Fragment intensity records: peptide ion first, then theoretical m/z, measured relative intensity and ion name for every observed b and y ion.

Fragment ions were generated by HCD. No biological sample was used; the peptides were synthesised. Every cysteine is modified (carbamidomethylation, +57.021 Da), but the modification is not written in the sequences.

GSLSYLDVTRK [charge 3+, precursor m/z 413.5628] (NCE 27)
145.06	21	b2
147.11	7	y1
252.17	8	y4²⁺
258.14	1	b3
303.21	2	y2
309.68	3	y5²⁺
345.18	1	b4
366.22	17	y6²⁺
404.26	15	y3
447.76	31	y7²⁺
491.27	100	y8²⁺
503.33	19	y4
547.81	35	y9²⁺
591.33	2	y10²⁺
618.36	54	y5
731.44	39	y6
894.50	8	y7
981.54	6	y8

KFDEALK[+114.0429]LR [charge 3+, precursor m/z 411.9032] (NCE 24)
175.12	16	y1
260.62	2	b4²⁺
265.67	12	y3²⁺
276.17	3	b2
288.20	76	y2
322.22	17	y4²⁺
391.20	8	b3
473.75	3	b7²⁺
520.24	23	b4
530.34	100	y3
553.30	2	y8²⁺
591.28	65	b5
643.42	27	y4
704.36	19	b6
714.46	5	y5

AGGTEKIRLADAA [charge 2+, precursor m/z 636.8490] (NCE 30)
161.09	9	y2
186.09	7	b3
287.14	9	b4
407.23	8	b8²⁺
416.18	12	b5
499.29	24	b10²⁺
544.31	11	y10²⁺
556.81	100	b11²⁺
572.82	23	y11²⁺
592.33	53	b12²⁺
601.33	49	y12²⁺
616.34	26	y6
729.43	28	y7
857.52	26	y8
986.56	20	y9
997.58	10	b10
1112.61	11	b11